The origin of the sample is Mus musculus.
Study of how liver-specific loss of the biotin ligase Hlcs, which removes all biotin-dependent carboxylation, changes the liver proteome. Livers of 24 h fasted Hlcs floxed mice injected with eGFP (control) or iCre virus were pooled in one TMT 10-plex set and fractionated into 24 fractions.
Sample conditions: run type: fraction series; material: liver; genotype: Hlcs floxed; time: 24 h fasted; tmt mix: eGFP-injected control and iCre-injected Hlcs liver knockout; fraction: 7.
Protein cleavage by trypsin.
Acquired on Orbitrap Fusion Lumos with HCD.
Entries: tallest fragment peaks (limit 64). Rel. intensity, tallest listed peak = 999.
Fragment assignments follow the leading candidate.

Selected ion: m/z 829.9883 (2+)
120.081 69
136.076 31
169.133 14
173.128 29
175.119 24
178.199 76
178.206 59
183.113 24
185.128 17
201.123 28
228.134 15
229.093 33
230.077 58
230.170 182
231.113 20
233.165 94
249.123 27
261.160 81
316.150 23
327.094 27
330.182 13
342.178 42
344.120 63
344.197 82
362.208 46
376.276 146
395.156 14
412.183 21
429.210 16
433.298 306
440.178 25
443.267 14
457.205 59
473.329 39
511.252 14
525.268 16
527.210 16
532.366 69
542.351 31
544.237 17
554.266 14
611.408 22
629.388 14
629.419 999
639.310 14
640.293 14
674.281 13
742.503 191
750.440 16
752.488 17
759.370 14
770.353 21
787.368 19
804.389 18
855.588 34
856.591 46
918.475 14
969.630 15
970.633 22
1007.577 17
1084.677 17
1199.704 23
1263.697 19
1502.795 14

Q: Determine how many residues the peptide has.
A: 13 amino acid residues.

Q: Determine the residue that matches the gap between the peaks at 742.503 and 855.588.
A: That is a gap of 113.085, so it matches leucine or isoleucine (L/I) (residue mass 113.084).

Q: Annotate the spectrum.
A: 120.081 F immonium; 173.128 int. TV-CO; 183.113 int. TV-H2O; 201.123 int. TV; 228.134 int. NL; 229.093 int. NN; 230.077 int. DN; 230.170 intact tag; 231.113 int. FT-H2O; 233.165 a2+; 249.123 int. FT; 261.160 b2+; 316.150 int. TVD; 342.178 int. NNL; 344.120 int. DNN; 344.197 b3-H2O+; 362.208 b3+; 376.276 y1+; 433.298 y2+; 443.267 b4-H2O+; 457.205 int. DNNL; 532.366 y3+; 611.408 y4-H2O+; 629.419 y4+; 742.503 y5+; 787.368 b7-NH3+; 804.389 b7+; 855.588 y6+; 969.630 y7+

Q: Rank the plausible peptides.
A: {"IFTVDNNLLPVGK(tmt)": "99%"}

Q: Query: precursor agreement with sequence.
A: Compared with the calculated m/z (829.9876), the error amounts to +0.9 ppm.